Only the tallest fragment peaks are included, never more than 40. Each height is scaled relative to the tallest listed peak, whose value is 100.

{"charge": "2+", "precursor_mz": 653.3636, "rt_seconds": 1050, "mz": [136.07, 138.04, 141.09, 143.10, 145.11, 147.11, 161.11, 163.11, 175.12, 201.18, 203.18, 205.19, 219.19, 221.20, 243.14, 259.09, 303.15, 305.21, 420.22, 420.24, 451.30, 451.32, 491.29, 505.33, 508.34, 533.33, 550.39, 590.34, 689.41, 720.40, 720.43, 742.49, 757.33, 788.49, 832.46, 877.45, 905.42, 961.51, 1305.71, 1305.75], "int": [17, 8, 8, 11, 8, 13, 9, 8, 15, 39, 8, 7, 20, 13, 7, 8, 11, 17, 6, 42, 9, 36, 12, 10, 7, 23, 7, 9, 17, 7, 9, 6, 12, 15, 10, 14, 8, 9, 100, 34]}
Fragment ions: imm Y 136.07; y1 175.12; b2-NH3 303.15; y6 742.49; a7 877.45; b7 905.42; p 1305.71
Ranking: {"YREDELVILR": 0.50, "(+304.21)-DAGVANLWR": 0.10}
Measured neutral mass: 1304.713 Da

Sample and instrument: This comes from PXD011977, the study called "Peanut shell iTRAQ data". The material is from Arachis hypogaea. The sample: run type: fraction series; material: shell; extract: high-pH reversed-phase peptide fraction; itraq channels: mixed treatment conditions. The peptides result from digestion with trypsin. The measurements were made on TripleTOF 5600.